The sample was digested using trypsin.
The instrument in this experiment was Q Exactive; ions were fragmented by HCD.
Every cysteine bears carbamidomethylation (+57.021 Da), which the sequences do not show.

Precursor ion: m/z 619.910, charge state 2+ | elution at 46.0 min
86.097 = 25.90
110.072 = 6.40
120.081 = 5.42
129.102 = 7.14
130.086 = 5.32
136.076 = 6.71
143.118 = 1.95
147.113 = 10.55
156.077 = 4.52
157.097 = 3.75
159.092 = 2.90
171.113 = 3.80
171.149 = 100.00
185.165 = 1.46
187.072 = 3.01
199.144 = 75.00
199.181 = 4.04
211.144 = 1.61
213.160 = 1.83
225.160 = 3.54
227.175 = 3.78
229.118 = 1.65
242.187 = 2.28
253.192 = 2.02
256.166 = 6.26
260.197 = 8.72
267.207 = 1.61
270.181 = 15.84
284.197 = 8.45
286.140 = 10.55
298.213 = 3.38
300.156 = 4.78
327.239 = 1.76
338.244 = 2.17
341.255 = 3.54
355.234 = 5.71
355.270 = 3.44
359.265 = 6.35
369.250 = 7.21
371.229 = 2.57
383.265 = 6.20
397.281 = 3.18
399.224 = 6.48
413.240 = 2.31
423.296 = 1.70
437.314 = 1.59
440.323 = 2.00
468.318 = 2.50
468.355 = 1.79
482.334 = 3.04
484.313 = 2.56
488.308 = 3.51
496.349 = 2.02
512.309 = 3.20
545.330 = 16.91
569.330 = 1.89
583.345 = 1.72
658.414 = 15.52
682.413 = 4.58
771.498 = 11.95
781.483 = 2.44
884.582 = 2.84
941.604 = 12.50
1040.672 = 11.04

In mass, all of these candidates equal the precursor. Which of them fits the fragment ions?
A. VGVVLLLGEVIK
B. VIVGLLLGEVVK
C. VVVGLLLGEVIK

C; VVVGLLLGEVIK. Totals of matched b and y ions: 12 for A, 4 for B and 14 for C.

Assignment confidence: 99%
Peak labels:
* 147.113 = y1
* 260.197 = y2
* 359.265 = y3
* 488.308 = y4
* 545.330 = y5
* 658.414 = y6
* 771.498 = y7
* 884.582 = y8
* 941.604 = y9
* 1040.672 = y10
* 199.144 = b2
* 298.213 = b3
* 355.234 = b4
* 468.318 = b5
* 129.102 = y1-18
* 130.086 = y1-17
* 242.187 = y2-18
* 341.255 = y3-18
* 171.149 = a2
* 327.239 = a4
* 440.323 = a5
* 143.118 = int(GL-28)
* 157.097 = int(VG)
* 171.113 = int(GL)
* 185.165 = int(VI-28)
* 187.072 = int(GE)
* 199.181 = int(LL-28)
* 213.160 = int(VI)
* 227.175 = int(LL)
* 229.118 = int(EV)
* 256.166 = int(VVG)
* 270.181 = int(VGL)
* 284.197 = int(GLL)
* 286.140 = int(GEV)
* 300.156 = int(LGE)
* 369.250 = int(VVGL)
* 383.265 = int(VGLL)
* 397.281 = int(GLLL)
* 399.224 = int(LGEV)
* 413.240 = int(LLGE)
* 86.097 = imm. L/I